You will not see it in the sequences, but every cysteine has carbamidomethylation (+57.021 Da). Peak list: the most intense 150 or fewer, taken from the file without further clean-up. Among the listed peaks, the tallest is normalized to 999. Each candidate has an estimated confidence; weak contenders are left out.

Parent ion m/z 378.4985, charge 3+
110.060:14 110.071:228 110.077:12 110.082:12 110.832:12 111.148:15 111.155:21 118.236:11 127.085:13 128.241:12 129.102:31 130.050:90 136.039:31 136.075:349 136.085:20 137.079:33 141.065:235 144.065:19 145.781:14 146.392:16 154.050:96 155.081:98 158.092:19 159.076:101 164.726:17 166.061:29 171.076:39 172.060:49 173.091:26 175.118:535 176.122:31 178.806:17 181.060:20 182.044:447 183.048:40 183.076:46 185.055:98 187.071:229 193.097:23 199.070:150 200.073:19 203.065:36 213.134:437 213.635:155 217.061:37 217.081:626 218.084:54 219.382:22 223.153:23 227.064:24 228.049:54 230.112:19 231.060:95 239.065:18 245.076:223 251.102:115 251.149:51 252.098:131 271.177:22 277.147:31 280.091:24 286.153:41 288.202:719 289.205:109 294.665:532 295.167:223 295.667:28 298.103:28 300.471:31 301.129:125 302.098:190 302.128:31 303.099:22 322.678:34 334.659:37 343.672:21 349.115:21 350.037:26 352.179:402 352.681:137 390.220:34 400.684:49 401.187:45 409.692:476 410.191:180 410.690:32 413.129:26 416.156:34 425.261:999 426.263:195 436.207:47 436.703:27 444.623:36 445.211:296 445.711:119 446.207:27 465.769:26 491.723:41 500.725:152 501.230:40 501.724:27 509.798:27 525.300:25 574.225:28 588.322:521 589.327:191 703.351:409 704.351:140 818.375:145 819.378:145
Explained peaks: 110.071 H immonium | 136.075 Y immonium | 137.079 Y immonium iso1 | 158.092 y1-NH3 | 159.076 int. AD-CO | 175.118 y1 | 176.122 y1 iso1 | 187.071 int. AD | 203.065 int. DD-CO | 213.134 y3++ | 213.635 y3++ iso1 | 217.081 a2 | 218.084 a2 iso1 | 223.153 int. HL-CO | 227.064 b2-H2O | 228.049 b2-NH3 | 231.060 int. DD | 245.076 b2 | 251.149 int. HL | 271.177 y2-NH3 | 286.153 y4-NH3++ | 288.202 y2 | 289.205 y2 iso1 | 294.665 y4++ | 295.167 y4++ iso1 | 295.667 y4++ iso2 | 298.103 b3-H2O | 301.129 int. YH | 302.098 int. ADD | 303.099 int. ADD iso1 | 352.179 y5++ | 352.681 y5++ iso1 | 400.684 y6-H2O++ | 401.187 y6-H2O++ iso1 | 409.692 y6++ | 410.191 y6++ iso1 | 410.690 y6++ iso2 | 413.129 b4-H2O | 416.156 int. DYH | 425.261 y3 | 426.263 y3 iso1 | 436.207 y7-H2O++ | 445.211 y7++ | 445.711 y7++ iso1 | 500.725 y8-H2O++ | 501.230 y8-H2O++ iso1 | 588.322 y4 | 589.327 y4 iso1 | 703.351 y5 | 704.351 y5 iso1 | 818.375 y6 | 819.378 y6 iso1
Best match: N(+0.98)EADDYHLR (confidence 99%)
Monoisotopic mass: 1132.4785 Da | Precursor mass error: -4.3 ppm | Intensity explained: 79% | Bond coverage: 7 of 8 | Source protein: Intraflagellar transport-associated protein (IFTAP, Q86VG3) | Position in protein: 73-81

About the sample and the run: organism=Homo sapiens. The peptides come from proteins digested with trypsin. Ion dissociation was performed by HCD.